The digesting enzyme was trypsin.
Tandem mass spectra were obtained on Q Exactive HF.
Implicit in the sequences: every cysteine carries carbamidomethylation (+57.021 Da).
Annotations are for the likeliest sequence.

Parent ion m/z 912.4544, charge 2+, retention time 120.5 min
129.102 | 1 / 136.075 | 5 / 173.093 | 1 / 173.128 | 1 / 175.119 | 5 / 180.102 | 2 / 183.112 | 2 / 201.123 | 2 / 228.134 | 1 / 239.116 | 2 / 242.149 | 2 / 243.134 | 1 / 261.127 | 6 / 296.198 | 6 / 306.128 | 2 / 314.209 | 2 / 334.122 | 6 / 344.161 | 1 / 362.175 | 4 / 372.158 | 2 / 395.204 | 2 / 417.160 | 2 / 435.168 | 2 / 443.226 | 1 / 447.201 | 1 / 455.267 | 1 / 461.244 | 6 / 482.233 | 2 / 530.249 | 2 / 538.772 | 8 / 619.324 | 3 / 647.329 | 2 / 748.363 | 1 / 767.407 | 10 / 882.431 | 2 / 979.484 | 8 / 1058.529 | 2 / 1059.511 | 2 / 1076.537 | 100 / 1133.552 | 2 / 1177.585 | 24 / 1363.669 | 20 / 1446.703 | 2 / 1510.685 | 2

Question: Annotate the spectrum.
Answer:
mz,ion
175.12,y1 +R
395.20,y3 +GY
482.23,y4 +S
767.41,y7 +SVV
882.43,y8 +D
979.48,y9 +P
1076.54,y10 +P
538.77,y10 2+
1177.59,y11 +T
1363.67,y12 +W
1510.69,y13 +M[Oxidation]
201.12,b2 +VT
314.21,b3 +I
461.24,b4 +M[Oxidation]
647.33,b5 +W
748.36,b6 +T
1058.53,y10-H2O
1059.51,y10-NH3
1446.70,y13-CH4SO
183.11,b2-H2O
296.20,b3-H2O
173.13,a2
619.32,a5
261.13,internal IM[Oxidation]
306.13,internal M[Oxidation]W-CO
334.12,internal M[Oxidation]W
344.16,internal TIM[Oxidation]-H2O
362.18,internal TIM[Oxidation]
417.16,internal M[Oxidation]WT-H2O
435.17,internal M[Oxidation]WT
136.08,imm. Y

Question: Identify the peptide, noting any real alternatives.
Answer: {"VTIM[Oxidation]WTPPDSVVSGYR": "near certain, 99%"}

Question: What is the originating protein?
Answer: Fibronectin (Fn1, P11276), residues 922 to 937.

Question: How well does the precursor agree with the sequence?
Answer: The calculated value is m/z 912.4535, and the resulting error is +1.0 ppm.

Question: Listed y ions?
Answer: y1, y3, y4, y7, y8, y9, y10, y11, y12 and y13.